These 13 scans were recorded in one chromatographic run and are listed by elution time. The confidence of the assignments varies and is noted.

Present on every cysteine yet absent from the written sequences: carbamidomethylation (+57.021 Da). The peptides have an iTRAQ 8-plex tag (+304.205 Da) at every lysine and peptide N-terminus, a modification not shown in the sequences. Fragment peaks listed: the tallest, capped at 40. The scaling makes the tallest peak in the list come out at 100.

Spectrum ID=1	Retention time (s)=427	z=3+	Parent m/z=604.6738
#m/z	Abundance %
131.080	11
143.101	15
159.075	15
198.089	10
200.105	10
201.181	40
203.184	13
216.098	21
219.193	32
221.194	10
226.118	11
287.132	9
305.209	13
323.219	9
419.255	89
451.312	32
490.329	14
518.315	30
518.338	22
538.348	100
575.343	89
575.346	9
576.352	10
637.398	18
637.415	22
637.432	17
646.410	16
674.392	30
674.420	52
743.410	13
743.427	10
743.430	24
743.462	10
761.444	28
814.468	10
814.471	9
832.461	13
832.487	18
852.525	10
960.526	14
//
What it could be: {"NVGVSAQSQVSK": "confident"}
Modifications: only the fixed ones
Error: -20.2 ppm
Explained intensity: 60%
Fragment ions: 451.31: y1 | 538.35: y2 | 637.42: y3 | 852.53: y5 | 419.26: b1 | 518.32: b2 | 575.35: b3 | 674.42: b4 | 761.44: b5 | 832.49: b6 | 960.53: b7 | 743.43: b5-H2O | 814.47: b6-H2O | 490.33: a2 | 646.41: a4 | 131.08: int. SA-CO | 159.08: int. SA | 198.09: int. QS-H2O | 200.11: int. AQ | 216.10: int. QS | 287.13: int. SAQ | 305.21: intact tag

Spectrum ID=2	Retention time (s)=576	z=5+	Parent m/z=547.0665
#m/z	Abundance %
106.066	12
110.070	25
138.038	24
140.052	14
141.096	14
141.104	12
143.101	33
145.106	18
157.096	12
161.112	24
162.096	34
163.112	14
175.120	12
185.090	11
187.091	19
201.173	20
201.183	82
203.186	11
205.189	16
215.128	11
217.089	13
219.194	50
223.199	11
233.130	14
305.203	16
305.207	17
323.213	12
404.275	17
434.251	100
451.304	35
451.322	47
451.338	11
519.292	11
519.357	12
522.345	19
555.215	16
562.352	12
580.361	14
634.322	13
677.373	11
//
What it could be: {"ELEDQTDAGNTTSETTGPEK": "possible"}
Fragment ions: 451.32: y1 | 580.36: y2 | 434.25: b1 | 562.35: y2-H2O | 519.36: a2

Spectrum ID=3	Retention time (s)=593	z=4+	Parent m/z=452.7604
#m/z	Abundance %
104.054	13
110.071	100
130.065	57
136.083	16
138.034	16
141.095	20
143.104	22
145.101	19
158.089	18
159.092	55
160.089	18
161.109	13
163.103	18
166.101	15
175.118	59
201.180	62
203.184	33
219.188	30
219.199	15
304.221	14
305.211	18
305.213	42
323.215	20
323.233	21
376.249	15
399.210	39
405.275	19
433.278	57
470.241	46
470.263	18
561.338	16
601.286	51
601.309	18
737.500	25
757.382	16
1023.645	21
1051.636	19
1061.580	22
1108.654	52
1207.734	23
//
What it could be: {"KAGWGVMASHR": "confident"}
Modifications: only the fixed ones
Error: -0.6 ppm
Explained intensity: 52%
Fragment ions: 175.12: y1 | 399.21: y3 | 470.24: y4 | 601.29: y5 | 757.38: y7 | 737.50: b1 | 433.28: b3 2+ | 1051.64: b4 | 1108.65: b5 | 1207.73: b6 | 158.09: y1-NH3 | 1023.65: a4 | 104.05: imm. M | 110.07: imm. H | 159.09: imm. W | 305.21: intact tag

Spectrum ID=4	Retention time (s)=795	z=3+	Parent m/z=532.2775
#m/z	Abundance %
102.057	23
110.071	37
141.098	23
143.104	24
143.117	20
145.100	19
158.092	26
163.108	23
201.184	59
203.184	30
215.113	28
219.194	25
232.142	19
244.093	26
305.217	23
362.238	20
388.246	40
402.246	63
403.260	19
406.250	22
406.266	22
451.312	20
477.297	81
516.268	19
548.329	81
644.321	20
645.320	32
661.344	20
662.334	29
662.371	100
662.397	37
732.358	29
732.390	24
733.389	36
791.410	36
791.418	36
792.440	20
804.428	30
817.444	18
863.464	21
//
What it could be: {"TAANEAAQMGIGR selected as M+1": "probable"}
Modifications: only the fixed ones
Explained intensity: 53%
Fragment ions: 232.14: y2 | 402.25: y4 | 661.34: y6 | 732.39: y7 | 406.27: b1 | 477.30: b2 | 548.33: b3 | 662.37: b4 | 791.42: b5 | 158.09: y1-NH3 | 215.11: y2-NH3 | 516.27: y5-NH3 | 644.32: y6-NH3 | 244.09: int. NE | 102.06: imm. E | 305.22: intact tag | 645.32: y6-NH3 13C | 733.39: y7 13C

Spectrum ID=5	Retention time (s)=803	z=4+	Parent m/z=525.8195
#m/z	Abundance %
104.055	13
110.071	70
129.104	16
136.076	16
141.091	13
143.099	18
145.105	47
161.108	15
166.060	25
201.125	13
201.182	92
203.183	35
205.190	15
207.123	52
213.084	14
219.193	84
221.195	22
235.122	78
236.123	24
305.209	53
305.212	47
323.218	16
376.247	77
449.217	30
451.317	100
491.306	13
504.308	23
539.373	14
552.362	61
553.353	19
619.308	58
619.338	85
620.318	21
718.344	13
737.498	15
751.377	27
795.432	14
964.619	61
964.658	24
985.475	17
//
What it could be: {"KLNIVEGGETK": "confident"}
Modifications: only the fixed ones
Error: -10.9 ppm
Explained intensity: 19%
Protein's organism: Arachis hypogaea
Fragment ions: 451.32: y1 | 552.36: y2 | 795.43: y5 | 737.50: b1 | 964.66: b3 | 539.37: b4 2+ | 305.21: intact tag

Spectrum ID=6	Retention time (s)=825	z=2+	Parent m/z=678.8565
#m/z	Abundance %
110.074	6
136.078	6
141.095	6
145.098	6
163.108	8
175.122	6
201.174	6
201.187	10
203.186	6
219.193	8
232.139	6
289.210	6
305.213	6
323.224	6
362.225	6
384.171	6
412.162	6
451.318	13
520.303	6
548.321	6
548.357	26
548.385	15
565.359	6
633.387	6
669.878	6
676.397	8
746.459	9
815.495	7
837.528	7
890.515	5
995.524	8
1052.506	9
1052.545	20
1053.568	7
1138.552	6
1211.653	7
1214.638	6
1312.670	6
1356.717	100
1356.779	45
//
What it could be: {"GGTLISYEGR": "confident"}
Modifications: only the fixed ones
Error: -27.1 ppm
Explained intensity: 16%
Fragment ions: 175.12: y1 | 232.14: y2 | 995.52: y9 | 362.23: b1 | 520.30: b3 | 633.39: b4 | 746.46: b5 | 815.50: b6-H2O | 669.88: p-H2O 2+ | 136.08: imm. Y | 305.21: intact tag

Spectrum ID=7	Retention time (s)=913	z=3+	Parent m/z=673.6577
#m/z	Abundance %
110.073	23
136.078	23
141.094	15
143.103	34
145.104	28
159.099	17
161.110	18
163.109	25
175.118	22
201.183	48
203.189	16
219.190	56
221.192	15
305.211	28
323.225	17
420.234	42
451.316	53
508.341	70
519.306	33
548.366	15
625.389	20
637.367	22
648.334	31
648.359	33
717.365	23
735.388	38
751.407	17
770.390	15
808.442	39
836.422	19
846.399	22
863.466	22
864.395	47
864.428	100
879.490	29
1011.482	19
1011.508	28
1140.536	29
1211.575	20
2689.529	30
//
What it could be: {"DVESEFEAGNEGK": "confident"}
Modifications: only the fixed ones
Error: -26.8 ppm
Explained intensity: 53%
Protein's organism: Arachis hypogaea
Fragment ions: 451.32: y1 | 508.34: y2 | 637.37: y3 | 751.41: y4 | 808.44: y5 | 879.49: y6 | 420.23: b1 | 519.31: b2 | 648.36: b3 | 735.39: b4 | 864.43: b5 | 1011.48: b6 | 1140.54: b7 | 1211.58: b8 | 717.37: b4-H2O | 846.40: b5-H2O | 836.42: a5 | 305.21: intact tag

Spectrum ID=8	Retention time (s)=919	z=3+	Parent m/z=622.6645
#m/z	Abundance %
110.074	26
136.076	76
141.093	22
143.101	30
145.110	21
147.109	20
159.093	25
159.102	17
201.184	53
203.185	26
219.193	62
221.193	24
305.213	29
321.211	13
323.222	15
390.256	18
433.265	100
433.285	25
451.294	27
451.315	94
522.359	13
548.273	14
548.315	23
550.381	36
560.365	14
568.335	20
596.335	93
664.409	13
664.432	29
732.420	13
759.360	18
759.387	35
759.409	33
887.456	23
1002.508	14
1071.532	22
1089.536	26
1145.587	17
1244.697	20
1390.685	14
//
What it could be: {"QYYQDSLNVK": "confident"}
Modifications: only the fixed ones
Error: -22.9 ppm
Explained intensity: 49%
Fragment ions: 451.32: y1 | 550.38: y2 | 664.43: y3 | 433.27: b1 | 596.34: b2 | 759.39: b3 | 887.46: b4 | 1002.51: b5 | 1089.54: b6 | 1071.53: b6-H2O | 568.34: a2 | 136.08: imm. Y | 305.21: intact tag

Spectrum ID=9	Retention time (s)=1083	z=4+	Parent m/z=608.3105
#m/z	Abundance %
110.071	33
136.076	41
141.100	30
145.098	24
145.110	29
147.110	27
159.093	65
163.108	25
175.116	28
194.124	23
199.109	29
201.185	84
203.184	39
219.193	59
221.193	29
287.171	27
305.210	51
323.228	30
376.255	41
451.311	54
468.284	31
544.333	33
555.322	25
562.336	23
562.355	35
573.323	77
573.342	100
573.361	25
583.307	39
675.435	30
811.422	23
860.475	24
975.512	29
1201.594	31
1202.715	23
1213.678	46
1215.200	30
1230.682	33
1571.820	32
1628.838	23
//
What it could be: {"YNNTKPEDTWPTISR": "probable"}
Modifications: only the fixed ones
Error: -27.6 ppm
Explained intensity: 27%
Protein's organism: Arachis hypogaea
Fragment ions: 175.12: y1 | 573.34: y5 | 287.17: y5 2+ | 860.48: y7 | 975.51: y8 | 1201.59: y10 | 468.28: b1 | 555.32: y5-H2O | 136.08: imm. Y | 159.09: imm. W

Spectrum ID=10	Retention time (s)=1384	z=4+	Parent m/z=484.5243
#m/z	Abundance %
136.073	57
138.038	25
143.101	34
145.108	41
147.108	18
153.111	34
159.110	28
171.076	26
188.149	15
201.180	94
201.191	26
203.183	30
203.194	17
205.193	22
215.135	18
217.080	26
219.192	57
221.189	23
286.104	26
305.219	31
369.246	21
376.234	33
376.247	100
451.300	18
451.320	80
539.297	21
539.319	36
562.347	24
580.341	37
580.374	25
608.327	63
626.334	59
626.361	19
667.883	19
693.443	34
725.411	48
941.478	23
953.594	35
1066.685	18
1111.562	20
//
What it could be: {"AYSVTDSTILEK": "confident"}
Modifications: only the fixed ones
Error: -7.3 ppm
Explained intensity: 37%
Fragment ions: 451.32: y1 | 580.37: y2 | 693.44: y3 | 376.25: b1 | 539.32: b2 | 626.33: b3 | 725.41: b4 | 941.48: b6 | 562.35: y2-H2O | 608.33: b3-H2O | 1111.56: b8-H2O

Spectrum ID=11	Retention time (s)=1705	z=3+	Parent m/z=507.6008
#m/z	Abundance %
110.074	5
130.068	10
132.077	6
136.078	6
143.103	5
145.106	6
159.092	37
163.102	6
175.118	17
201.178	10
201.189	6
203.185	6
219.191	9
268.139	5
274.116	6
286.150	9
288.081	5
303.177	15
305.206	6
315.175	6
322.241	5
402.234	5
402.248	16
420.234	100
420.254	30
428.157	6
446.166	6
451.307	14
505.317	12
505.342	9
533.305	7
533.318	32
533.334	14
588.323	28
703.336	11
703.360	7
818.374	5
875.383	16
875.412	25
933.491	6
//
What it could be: {"DLLGDDWVQR": "confident"}
Modifications: only the fixed ones
Error: -8.7 ppm
Explained intensity: 60%
Fragment ions: 175.12: y1 | 303.18: y2 | 402.25: y3 | 588.32: y4 | 703.36: y5 | 818.37: y6 | 875.41: y7 | 420.23: b1 | 533.32: b2 | 933.49: b6 | 286.15: y2-NH3 | 505.32: a2 | 288.08: int. GDD | 159.09: imm. W | 305.21: intact tag

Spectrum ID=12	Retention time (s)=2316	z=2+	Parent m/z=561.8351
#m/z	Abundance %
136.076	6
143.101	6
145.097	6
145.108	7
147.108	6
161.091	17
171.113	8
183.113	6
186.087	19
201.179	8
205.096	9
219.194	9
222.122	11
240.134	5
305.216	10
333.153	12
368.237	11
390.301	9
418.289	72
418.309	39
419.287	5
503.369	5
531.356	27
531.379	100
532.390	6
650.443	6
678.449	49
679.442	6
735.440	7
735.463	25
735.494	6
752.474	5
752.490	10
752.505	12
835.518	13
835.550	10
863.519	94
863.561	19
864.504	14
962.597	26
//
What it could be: {"LLFGQVAA": "confident"}
Modifications: only the fixed ones
Error: -17.4 ppm
Explained intensity: 66%
Fragment ions: 161.09: y2 | 418.29: b1 | 531.38: b2 | 678.45: b3 | 735.46: b4 | 863.52: b5 | 962.60: b6 | 390.30: a1 | 503.37: a2 | 650.44: a3 | 171.11: int. VA | 186.09: int. GQ | 205.10: int. FG | 333.15: int. FGQ | 305.22: intact tag | 419.29: b1 13C | 532.39: b2 13C | 679.44: b3 13C

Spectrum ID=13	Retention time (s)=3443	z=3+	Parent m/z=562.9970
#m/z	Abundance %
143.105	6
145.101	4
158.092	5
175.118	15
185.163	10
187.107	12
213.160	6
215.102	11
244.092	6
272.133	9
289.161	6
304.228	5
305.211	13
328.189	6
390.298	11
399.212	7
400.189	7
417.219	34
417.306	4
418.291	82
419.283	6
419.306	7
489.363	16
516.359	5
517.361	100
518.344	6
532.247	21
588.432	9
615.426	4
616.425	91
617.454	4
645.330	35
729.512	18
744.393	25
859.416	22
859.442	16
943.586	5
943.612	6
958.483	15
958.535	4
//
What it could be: {"LVVIVDVIDQNR": "confident"}
Modifications: only the fixed ones
Error: -17.2 ppm
Explained intensity: 89%
Fragment ions: 175.12: y1 | 289.16: y2 | 417.22: y3 | 532.25: y4 | 645.33: y5 | 744.39: y6 | 859.42: y7 | 958.48: y8 | 418.29: b1 | 517.36: b2 | 616.43: b3 | 729.51: b4 | 943.61: b6 | 158.09: y1-NH3 | 272.13: y2-NH3 | 399.21: y3-H2O | 400.19: y3-NH3 | 390.30: a1 | 489.36: a2 | 588.43: a3 | 185.16: int. VI-CO | 187.11: int. VD-CO | 213.16: int. VI | 215.10: int. VD | 244.09: int. DQ | 328.19: int. IVD | 305.21: intact tag

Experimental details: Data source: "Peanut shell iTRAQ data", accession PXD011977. This one is from Arachis hypogaea. Conditions of this sample: run type: fraction series; material: shell; extract: high-pH reversed-phase peptide fraction; itraq channels: mixed treatment conditions. The protease used was trypsin. The instrument used was TripleTOF 5600.